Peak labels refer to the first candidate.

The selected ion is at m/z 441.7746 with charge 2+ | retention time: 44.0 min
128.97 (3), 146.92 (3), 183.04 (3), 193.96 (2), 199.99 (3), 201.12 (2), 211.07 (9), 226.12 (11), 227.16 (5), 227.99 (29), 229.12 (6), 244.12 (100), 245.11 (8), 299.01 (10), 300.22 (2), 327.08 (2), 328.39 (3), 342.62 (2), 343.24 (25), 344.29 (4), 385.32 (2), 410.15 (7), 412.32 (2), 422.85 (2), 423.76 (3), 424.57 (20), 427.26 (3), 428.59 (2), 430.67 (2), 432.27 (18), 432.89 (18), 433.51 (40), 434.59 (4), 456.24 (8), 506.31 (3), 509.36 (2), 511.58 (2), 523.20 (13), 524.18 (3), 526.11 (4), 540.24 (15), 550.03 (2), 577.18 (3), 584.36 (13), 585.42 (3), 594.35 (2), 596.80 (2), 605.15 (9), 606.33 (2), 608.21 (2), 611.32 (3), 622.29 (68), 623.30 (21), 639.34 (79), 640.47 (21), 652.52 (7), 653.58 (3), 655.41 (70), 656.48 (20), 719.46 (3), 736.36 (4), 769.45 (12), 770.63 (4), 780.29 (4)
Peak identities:
* 244.12 = y2+
* 343.24 = y3+
* 456.24 = y4+
* 584.36 = y5+
* 655.41 = y6+
* 769.45 = y7+
* 227.99 = b2+
* 299.01 = b3+
* 427.26 = b4+
* 540.24 = b5+
* 639.34 = b6+
* 736.36 = b7+
* 128.97 = y1-H2O+
* 226.12 = y2-H2O+
* 211.07 = b2-NH3+
* 410.15 = b4-NH3+
* 523.20 = b5-NH3+
* 622.29 = b6-NH3+
* 719.46 = b7-NH3+
* 611.32 = a6+
* 432.89 = parent-H2O++
* 524.18 = b5-NH3+ iso1
* 585.42 = y5+ iso1
* 623.30 = b6-NH3+ iso1
* 640.47 = b6+ iso1
* 656.48 = y6+ iso1
* 770.63 = y7+ iso1
Putative peptide: LNAQLVPK
Reliability: 90%
Competing matches: QVPVKSPK 5%
More than one peptide fits the precursor and some of the fragments.
Modifications: none
Formula: C40H71N11O11
Calculated mass: 881.5335 Da
Precursor error: +1.4 ppm
Cleavages seen: 7 of 7
Precursor neutral mass: 881.535 Da

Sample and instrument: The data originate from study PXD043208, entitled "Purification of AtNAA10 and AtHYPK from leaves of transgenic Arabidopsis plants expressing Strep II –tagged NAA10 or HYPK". Organism of origin: Arabidopsis thaliana. The sample: material: leaf; time: 6 weeks after germination; medium: soil, short-day; extract: Strep-Tactin XT affinity pull-down eluate. The proteins had been digested by trypsin. The instrument in this experiment was Q Exactive HF; ions were fragmented by CID. The fragment scans are low resolution (about ±0.5 m/z).